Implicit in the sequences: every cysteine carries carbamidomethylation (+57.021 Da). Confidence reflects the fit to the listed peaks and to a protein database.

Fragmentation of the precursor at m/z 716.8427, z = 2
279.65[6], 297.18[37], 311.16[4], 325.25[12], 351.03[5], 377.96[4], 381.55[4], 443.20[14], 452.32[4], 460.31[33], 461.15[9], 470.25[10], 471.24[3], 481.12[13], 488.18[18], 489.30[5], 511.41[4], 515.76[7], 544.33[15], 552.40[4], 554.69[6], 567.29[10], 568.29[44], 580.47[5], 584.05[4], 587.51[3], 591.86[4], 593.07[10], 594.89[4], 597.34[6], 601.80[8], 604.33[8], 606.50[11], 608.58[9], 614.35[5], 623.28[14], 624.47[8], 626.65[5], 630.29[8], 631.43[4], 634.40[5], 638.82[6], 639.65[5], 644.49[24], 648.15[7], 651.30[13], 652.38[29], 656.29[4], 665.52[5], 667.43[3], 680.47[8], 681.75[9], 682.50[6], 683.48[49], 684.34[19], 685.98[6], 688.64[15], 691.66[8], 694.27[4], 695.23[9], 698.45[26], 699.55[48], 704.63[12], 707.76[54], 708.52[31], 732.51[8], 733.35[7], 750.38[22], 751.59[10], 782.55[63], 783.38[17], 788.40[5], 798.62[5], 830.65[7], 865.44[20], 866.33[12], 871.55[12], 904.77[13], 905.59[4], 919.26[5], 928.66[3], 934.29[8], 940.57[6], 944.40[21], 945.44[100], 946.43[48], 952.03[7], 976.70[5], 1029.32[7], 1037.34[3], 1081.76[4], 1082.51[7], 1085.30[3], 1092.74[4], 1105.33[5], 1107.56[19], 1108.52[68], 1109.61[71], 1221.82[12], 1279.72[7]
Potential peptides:
* GPGLYYVDSEGNR[Label:13C(6)] (confidence 0.99)
Mods: a heavy SILAC label on R13 | Elemental formula: C56[13C]6H91N17O22 | Calculated monoisotopic mass: 1431.6726 Da | Matched intensity: 49% | Bonds covered: 7 of 12 | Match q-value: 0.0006 | Protein match: Proteasome subunit beta type-5 (Psmb5, O55234) | Taxon: Mus musculus | Precursor neutral mass: 1431.671 Da | Order not fixed by the main ion series: P2-L4, E10-R13
Annotation: 481.12 -> y4, 568.29 -> y5, 683.48 -> y6, 782.55 -> y7, 945.44 -> y8, 1108.52 -> y9, 688.64 -> y12 2+, 325.25 -> b4, 488.18 -> b5, 651.30 -> b6, 750.38 -> b7, 865.44 -> b8, 470.25 -> b5-H2O, 297.18 -> a4, 460.31 -> a5, 623.28 -> a6, 707.76 -> p-H2O 2+, 489.30 -> b5 13C, 684.34 -> y6 13C, 783.38 -> y7 13C, 866.33 -> b8 13C, 946.43 -> y8 13C

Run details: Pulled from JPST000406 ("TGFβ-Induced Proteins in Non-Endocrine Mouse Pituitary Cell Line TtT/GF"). The sample derives from Mus musculus. Conditions of this sample: strain: TtT/GF; material: cultured cells; silac mix: vehicle (light) and SB431542 TGFβ receptor I inhibitor (heavy); fraction: fraction 3. Proteins were subjected to digestion with trypsin. Data acquired on LTQ Orbitrap. Fragment m/z values are accurate only to about 0.5.